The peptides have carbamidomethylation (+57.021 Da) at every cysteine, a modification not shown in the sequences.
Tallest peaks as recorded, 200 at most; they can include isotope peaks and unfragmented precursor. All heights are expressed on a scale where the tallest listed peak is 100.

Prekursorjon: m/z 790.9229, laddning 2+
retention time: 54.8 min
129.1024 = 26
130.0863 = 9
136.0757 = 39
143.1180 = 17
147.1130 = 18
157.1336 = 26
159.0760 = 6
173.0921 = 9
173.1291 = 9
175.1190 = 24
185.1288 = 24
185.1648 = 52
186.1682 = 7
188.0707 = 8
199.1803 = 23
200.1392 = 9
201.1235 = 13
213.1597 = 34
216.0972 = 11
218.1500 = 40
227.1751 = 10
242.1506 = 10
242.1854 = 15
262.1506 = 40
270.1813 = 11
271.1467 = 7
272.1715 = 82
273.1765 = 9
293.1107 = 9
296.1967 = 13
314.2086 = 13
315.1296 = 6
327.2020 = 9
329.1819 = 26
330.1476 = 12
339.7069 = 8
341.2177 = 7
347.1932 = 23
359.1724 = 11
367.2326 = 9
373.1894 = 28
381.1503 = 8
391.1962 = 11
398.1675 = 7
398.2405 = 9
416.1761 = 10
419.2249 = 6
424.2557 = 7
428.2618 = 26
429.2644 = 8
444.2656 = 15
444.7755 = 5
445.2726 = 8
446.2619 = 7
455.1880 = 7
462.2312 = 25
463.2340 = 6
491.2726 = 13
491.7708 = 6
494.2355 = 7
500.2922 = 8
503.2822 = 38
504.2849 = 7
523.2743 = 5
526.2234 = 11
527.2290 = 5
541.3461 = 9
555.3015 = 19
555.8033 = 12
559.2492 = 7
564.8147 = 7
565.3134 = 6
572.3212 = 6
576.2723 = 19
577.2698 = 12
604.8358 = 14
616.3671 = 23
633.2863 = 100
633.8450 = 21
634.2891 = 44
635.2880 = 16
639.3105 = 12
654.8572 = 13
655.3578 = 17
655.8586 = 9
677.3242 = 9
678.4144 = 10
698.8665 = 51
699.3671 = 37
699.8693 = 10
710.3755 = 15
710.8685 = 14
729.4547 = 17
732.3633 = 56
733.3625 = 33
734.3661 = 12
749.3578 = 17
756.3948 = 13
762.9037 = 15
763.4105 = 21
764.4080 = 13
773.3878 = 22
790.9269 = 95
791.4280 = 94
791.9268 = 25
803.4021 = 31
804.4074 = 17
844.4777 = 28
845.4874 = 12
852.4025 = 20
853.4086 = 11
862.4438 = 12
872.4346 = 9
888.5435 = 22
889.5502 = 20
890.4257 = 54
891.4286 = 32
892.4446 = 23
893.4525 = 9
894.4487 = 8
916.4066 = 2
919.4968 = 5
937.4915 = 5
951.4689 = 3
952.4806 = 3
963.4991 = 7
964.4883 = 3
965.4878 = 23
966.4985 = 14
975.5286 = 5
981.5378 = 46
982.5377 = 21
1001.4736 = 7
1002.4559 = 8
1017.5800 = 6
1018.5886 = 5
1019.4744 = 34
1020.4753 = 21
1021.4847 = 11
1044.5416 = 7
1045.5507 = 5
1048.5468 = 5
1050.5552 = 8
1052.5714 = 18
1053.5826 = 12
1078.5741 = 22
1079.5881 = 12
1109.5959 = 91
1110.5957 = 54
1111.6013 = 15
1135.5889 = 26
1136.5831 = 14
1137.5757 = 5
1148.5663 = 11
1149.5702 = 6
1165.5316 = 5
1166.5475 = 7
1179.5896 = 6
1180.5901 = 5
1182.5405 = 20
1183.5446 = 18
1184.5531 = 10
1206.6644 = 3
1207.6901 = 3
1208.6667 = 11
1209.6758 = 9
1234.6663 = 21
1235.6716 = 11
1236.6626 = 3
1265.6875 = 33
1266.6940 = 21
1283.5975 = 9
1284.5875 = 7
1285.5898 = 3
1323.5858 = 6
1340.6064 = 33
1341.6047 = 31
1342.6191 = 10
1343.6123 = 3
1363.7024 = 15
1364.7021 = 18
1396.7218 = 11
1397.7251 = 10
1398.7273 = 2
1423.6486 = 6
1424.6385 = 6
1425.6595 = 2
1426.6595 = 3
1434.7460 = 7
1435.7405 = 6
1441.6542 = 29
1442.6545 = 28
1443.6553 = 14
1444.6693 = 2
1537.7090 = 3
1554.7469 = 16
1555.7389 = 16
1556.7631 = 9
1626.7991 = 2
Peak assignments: 790.93 precursor++; 791.43 precursor++ isotope; 1109.60 y11+; 1110.60 y11+ isotope; 698.87 y14++; 981.54 y9+; 218.15 y2+; 503.28 y5+; 699.37 y14++ isotope; 1265.69 y13+; 844.48 y8+; 373.19 b4+; 1135.59 b12+; 329.18 y3-H2O+; 157.13 a2+; 129.10 y1-H2O+; 791.93 precursor++ 2nd isotope; 185.13 b2+; 965.49 b10+; 347.19 y3+; 616.37 y6+; 1078.57 b11+; 982.54 y9+ isotope; 1266.69 y13+ isotope; 1234.67 b13+; 852.40 b9+; 555.30 y11++; 1364.70 b14+ isotope; 1052.57 y10+; 147.11 y1+; 729.45 y7+; 1363.70 b14+; 1111.60 y11+ 2nd isotope; 966.50 b10+ isotope; 604.84 y12++; 1136.58 b12+ isotope; 201.12 y2-NH3+; 491.27 y9++; 555.80 y11++ isotope; 1053.58 y10+ isotope; 845.49 y8+ isotope; 1235.67 b13+ isotope; 1396.72 y14+; 853.41 b9+ isotope; 1208.67 y12+; 270.18 int(IGV); 1397.73 y14+ isotope; 699.87 y14++ 2nd isotope; 130.09 y1-NH3+; 1209.68 y12+ isotope; 200.14 y2-H2O+; 381.15 int(GAHD); 446.26 y4+; 1434.75 b15+; 504.28 y5+ isotope; 491.77 y9++ isotope; 1435.74 b15+ isotope; 937.49 a10+; 1206.66 a13+; 1398.73 y14+ 2nd isotope
Peptide: ALMGVGAHDIIGVEAK [99%]
PTMs: none | Formula: C69H117N19O21S | Calculated monoisotopic mass: 1579.8392 Da | Precursor mass error: -5.0 ppm | Share of listed intensity explained: 40% | Measured neutral mass: 1579.831 Da | Residues the ladder does not order: A1-L2

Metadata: Digestion protease: trypsin. MS/MS on Q Exactive, fragmentation by HCD.